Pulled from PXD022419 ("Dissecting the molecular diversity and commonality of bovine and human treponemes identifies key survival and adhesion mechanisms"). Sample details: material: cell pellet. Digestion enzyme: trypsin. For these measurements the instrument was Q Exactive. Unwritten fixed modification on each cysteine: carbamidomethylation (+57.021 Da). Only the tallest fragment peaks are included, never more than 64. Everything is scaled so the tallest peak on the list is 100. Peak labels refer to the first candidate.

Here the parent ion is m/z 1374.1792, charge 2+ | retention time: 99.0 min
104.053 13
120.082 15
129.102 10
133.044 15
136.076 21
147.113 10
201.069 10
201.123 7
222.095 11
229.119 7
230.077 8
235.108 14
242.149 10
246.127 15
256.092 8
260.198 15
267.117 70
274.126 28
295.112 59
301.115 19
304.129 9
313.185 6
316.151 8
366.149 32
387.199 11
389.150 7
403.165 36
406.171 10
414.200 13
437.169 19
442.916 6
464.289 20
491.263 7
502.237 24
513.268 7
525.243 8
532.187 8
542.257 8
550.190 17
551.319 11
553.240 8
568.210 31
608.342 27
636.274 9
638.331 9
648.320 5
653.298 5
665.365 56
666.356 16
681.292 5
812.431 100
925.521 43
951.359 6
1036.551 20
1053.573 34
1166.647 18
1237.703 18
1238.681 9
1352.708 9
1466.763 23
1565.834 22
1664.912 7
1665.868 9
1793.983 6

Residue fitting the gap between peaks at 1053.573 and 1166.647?
Taking the difference yields 113.074, in agreement with leucine or isoleucine (L/I), residue mass 113.084.

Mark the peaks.
immonium M (104.053) | immonium F (120.082) | y1-H2O (129.102) | immonium C(cam) (133.044) | immonium Y (136.076) | y1 (147.113) | DI-CO internal (201.123) | DI internal (229.119) | ND internal (230.077) | YA internal (235.108) | LQ internal (242.149) | y2 (260.198) | a2 (267.117) | b2 (295.112) | NDA internal (301.115) | VVN internal (313.185) | SDI internal (316.151) | b3 (366.149) | DIC internal (389.150) | CLE internal (403.165) | NDAL internal (414.200) | YASD internal (437.169) | y4 (464.289) | DICL internal (502.237) | b5-H2O (550.190) | y5 (551.319) | b5 (568.210) | y6 (608.342) | a6 (653.298) | y7 (665.365) | b6 (681.292) | y8 (812.431) | y9 (925.521) | y10-NH3 (1036.551) | y10 (1053.573) | y11 (1166.647) | y12 (1237.703) | y13 (1352.708) | y14 (1466.763) | y15 (1565.834) | y16 (1664.912)

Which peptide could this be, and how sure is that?
* MYASDICLEVVNDALQIFGGSGFLK (prob. 0.99)